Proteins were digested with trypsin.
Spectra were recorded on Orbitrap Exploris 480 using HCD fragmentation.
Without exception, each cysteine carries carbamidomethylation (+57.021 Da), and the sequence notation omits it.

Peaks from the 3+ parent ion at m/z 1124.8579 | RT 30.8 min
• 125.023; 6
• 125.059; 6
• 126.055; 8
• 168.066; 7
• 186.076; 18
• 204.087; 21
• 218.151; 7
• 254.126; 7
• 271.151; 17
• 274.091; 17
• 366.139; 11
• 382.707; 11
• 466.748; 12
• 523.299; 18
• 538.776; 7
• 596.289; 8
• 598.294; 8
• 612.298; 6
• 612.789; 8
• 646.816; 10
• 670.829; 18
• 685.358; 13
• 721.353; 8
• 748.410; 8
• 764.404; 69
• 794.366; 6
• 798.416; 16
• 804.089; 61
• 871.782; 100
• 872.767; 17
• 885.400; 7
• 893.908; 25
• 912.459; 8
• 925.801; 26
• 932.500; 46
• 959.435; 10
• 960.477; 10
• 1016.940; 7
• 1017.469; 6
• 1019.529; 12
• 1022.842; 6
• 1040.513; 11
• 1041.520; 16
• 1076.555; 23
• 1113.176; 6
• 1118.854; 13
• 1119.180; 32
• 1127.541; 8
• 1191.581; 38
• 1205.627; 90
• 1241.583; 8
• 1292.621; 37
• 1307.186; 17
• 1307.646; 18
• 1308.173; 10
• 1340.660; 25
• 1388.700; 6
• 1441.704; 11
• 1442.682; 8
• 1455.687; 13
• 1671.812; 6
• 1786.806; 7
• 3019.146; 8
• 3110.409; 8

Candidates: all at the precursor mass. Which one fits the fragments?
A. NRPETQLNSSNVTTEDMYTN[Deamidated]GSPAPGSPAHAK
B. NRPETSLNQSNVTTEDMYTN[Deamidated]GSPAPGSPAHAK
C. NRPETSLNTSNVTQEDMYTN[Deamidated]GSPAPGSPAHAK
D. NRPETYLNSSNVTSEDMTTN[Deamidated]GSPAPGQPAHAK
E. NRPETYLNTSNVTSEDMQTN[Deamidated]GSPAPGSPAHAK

Which one? B, NRPETSLNQSNVTTEDMYTN[Deamidated]GSPAPGSPAHAK. Series b and y, matched ions: 28 for A, 30 for B, 22 for C, 4 for D and 15 for E.

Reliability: firm
Fragment annotation: 218.151: y2, 254.126: b2-NH3, 271.151: b2, 382.707: y8 2+, 466.748: y10 2+, 523.299: y5, 538.776: y12 2+, 596.289: y13 2+, 598.294: b5, 612.298: b11-H2O 2+, 612.789: b11-NH3 2+, 646.816: y14 2+, 670.829: b12 2+, 721.353: b13 2+, 764.404: y8, 798.416: b7, 885.400: b16-NH3 2+, 893.908: b16 2+, 912.459: b8, 932.500: y10, 959.435: b17 2+, 1016.940: y20 2+, 1019.529: y11, 1040.513: b9, 1076.555: y12, 1118.854: p-H2O 3+, 1119.180: p-NH3 3+, 1127.541: b10, 1191.581: y13, 1241.583: b11, 1292.621: y14, 1340.660: b12, 1441.704: b13, 1455.687: y15, 1671.812: b15, 1786.806: b16